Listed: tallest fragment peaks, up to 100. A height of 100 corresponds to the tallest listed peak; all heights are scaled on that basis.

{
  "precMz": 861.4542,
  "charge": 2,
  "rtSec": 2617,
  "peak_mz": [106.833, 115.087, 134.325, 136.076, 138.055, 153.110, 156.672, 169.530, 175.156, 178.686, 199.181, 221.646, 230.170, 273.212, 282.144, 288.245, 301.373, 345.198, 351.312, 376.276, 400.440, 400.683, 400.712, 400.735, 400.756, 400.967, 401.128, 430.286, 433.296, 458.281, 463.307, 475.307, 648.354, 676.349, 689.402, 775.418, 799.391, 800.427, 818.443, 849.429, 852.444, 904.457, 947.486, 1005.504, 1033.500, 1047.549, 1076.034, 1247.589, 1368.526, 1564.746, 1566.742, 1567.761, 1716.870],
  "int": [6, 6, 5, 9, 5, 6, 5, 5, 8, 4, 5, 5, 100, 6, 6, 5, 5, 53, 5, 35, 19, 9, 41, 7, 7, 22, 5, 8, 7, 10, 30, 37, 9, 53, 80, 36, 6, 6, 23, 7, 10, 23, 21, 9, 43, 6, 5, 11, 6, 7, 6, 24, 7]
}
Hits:
  (tmt)-DIW(diox)VEEPESK(tmt) - 90%
Elemental formula: C71[13C]8H122N14[15N]2O26
Theoretical neutral mass: 1720.8925 Da
Error: +0.8 ppm
Intensity explained: 63%
Bond coverage: 8 of 9
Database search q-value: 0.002
Protein's organism: Rattus norvegicus
Precursor neutral mass: 1720.894 Da
Order not shown by the fragments: P7-E8
What each peak is:
  230.170 tag ion
  345.198 b1
  376.276 y1
  430.286 a2
  458.281 b2
  463.307 y2
  648.354 a3
  676.349 b3
  689.402 y4
  775.418 b4
  800.427 y5-H2O
  818.443 y5
  852.444 precursor-H2O++
  904.457 b5
  947.486 y6
  1005.504 a6
  1033.500 b6
  1247.589 y8-NH3

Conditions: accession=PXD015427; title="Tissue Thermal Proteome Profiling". The origin of the sample is Rattus norvegicus. Digestion of the proteins employed trypsin. Instrument: Q Exactive; fragmentation: HCD.